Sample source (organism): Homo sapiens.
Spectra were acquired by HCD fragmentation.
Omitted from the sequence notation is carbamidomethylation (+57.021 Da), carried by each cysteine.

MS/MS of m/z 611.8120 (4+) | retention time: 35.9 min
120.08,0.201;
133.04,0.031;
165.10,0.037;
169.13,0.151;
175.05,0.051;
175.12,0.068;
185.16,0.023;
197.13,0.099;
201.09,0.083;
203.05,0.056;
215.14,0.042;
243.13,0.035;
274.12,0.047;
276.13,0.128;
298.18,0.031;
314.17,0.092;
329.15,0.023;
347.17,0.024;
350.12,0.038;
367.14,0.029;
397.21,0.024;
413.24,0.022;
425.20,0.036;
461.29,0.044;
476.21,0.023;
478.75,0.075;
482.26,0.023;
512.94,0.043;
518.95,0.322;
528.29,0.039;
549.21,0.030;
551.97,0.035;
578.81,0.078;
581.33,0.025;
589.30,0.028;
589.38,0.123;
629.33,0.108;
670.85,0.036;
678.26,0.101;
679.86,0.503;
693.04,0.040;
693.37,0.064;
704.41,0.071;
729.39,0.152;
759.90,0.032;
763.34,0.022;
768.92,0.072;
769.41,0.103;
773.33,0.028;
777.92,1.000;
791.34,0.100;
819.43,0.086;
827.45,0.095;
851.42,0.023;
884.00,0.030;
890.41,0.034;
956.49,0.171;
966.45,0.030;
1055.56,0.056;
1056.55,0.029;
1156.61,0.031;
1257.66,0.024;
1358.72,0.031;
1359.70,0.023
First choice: (ac)-CFQAEIVPVTTTVHDDKGTKR
Estimated confidence: confident, 99%
Runners-up: none
Modified residues: acetylation on the N-terminus
Theoretical neutral mass: 2443.2166 Da
Error: +1.0 ppm
Protein: 3-ketoacyl-CoA thiolase, peroxisomal (ACAA1, P09110)
Organism: Homo sapiens
Measured neutral mass: 2443.219 Da
Order taken from the database: Q3-A4, K17-K20
Ions assigned:
175.12,y1
589.38,y5
197.13,y5+++
704.41,y6
819.43,y7
956.49,y8
478.75,y8++
1055.56,y9
528.29,y9++
1156.61,y10
578.81,y10++
1257.66,y11
629.33,y11++
1358.72,y12
679.86,y12++
729.39,y13++
777.92,y14++
518.95,y14+++
827.45,y15++
551.97,y15+++
884.00,y16++
203.05,b1
350.12,b2
549.21,b4
678.26,b5
791.34,b6
890.41,b7
670.85,y12-H2O++
768.92,y14-H2O++
773.33,b6-H2O
175.05,a1
763.34,a6
201.09,AE internal
215.14,EI-CO internal
243.13,EI internal
276.13,FQ internal
298.18,PVT internal
314.17,AEI internal
329.15,QAE internal
347.17,FQA internal
413.24,AEIV internal
476.21,FQAE internal
120.08,Imm-F
133.04,Imm-C(cam)
769.41,y14-H2O++ iso1